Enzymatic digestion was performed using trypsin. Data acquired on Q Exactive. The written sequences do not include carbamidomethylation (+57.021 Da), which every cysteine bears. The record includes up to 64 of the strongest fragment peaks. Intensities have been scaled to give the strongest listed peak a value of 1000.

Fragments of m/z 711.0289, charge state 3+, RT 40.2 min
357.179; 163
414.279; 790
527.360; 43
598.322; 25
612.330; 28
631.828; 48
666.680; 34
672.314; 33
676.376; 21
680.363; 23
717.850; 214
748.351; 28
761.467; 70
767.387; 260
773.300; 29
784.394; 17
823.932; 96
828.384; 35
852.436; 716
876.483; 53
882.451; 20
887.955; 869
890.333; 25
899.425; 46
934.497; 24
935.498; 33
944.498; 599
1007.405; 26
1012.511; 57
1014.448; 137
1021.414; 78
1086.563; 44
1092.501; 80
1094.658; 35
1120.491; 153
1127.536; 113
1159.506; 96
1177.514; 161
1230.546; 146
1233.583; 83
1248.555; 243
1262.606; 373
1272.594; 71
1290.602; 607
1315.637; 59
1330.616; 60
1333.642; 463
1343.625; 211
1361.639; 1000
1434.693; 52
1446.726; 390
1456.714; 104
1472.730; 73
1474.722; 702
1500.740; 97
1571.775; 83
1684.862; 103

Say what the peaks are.
357.179: b3 | 414.279: y4 | 527.360: y5 | 598.322: b6 | 631.828: y11(2+) | 680.363: b7-NH3 | 717.850: y13(2+) | 761.467: y7 | 767.387: y14(2+) | 823.932: y15(2+) | 852.436: y16(2+) | 876.483: y8 | 887.955: y17(2+) | 899.425: b17-NH3(2+) | 935.498: y18-H2O(2+) | 944.498: y18(2+) | 1434.693: y13

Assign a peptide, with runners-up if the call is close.
DQLAGLVGDRDDDFSIPLGK
Confidence: 99%

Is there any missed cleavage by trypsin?
Uncut after R10; total 1.

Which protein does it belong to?
(thale cress) hypothetical protein (At2g42975, A0A178VND4), residues 104 to 123.

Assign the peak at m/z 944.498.
m/z 944.498 is identified as y18(2+), representing the last 18 residues (LAGLVGDRDDDFSIPLGK), charge 2+.

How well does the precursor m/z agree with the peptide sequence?
From the calculated m/z, 711.0270, an error of +2.6 ppm follows.